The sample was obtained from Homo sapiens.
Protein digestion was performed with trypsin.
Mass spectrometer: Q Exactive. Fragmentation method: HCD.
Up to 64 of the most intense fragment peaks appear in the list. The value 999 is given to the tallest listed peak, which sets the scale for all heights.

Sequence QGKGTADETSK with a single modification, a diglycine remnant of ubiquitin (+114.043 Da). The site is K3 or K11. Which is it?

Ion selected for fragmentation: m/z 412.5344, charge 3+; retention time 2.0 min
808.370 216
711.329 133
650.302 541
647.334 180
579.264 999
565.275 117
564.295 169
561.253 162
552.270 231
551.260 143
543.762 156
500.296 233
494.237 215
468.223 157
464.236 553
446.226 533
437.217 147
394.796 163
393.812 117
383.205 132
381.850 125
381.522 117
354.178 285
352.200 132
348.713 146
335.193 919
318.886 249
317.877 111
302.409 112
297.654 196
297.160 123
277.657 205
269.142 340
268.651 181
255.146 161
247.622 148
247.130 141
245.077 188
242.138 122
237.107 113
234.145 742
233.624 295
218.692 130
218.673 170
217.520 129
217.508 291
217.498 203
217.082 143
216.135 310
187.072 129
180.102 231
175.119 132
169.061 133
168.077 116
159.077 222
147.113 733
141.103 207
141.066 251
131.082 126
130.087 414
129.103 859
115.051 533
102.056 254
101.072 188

K3 accounts for y2 at 234.145, y3 at 335.193 and y5 at 579.264, which K11 cannot do. The residue carrying it is K3: QGK(+114.04)GTADETSK.

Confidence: confident, 99%
Fragment ions: 147.113 = y1, 234.145 = y2, 335.193 = y3, 464.236 = y4, 579.264 = y5, 650.302 = y6, 808.370 = y8, 129.103 = y1-H2O, 130.087 = y1-NH3, 216.135 = y2-H2O, 446.226 = y4-H2O, 561.253 = y5-H2O, 168.077 = b2-H2O, 169.061 = b2-NH3, 468.223 = b4-NH3, 101.072 = a1, 131.082 = int. GT-CO, 141.066 = int. GT-H2O, 159.077 = int. GT, 187.072 = int. AD, 217.082 = int. DE-CO, 245.077 = int. DE, 102.056 = immonium E